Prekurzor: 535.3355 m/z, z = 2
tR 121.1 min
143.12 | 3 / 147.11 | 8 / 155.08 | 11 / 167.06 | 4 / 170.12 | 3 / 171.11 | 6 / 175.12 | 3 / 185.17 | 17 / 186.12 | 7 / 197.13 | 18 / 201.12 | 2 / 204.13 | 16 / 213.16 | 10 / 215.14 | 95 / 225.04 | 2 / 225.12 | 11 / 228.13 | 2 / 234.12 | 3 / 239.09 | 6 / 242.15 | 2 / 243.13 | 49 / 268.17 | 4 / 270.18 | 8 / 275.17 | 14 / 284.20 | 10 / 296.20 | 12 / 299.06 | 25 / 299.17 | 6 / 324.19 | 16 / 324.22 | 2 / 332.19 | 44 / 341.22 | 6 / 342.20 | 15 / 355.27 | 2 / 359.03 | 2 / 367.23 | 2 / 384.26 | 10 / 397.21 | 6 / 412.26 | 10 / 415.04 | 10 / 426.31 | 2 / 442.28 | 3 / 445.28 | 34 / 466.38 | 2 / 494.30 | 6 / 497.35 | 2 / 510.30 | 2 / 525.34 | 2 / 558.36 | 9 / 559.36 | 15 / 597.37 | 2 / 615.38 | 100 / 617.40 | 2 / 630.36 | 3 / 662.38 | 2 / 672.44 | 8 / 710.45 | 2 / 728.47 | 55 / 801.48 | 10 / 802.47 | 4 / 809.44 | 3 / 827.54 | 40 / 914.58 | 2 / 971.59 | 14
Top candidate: EIVLGLLGAGK (very high, 99%)
Calculated mass: 1068.6543 Da
Precursor error: +2.0 ppm
Backbone bonds with an ion: 9 of 10
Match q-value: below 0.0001
Protein match: Transcriptional regulator (B9G79_06340, A0A1Z3N6U6)
Order not shown by the fragments: E1-I2
Peaks accounted for: 143.12 (int(LG-CO)), 147.11 (y1), 171.11 (int(LG)), 185.17 (int(IV-CO)), 186.12 (y2-H2O), 204.13 (y2), 213.16 (int(IV)), 215.14 (a2), 225.12 (b2-H2O), 242.15 (int(LGA)), 243.13 (b2), 270.18 (int(VLG)), 275.17 (y3), 284.20 (int(LGL)), 299.17 (int(LGAG)), 324.19 (b3-H2O), 332.19 (y4), 341.22 (int(GLLG)), 342.20 (b3), 445.28 (y5), 494.30 (b5-H2O), 558.36 (y6), 615.38 (y7), 728.47 (y8), 827.54 (y9)

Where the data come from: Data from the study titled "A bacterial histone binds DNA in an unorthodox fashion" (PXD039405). Sample details: organism: Bdellovibrio bacteriovorus; material: cells; extract: whole cell extract; method: Q Exactive, HCD, 120 min gradient. Cleaved with trypsin. Fragmentation technique: HCD.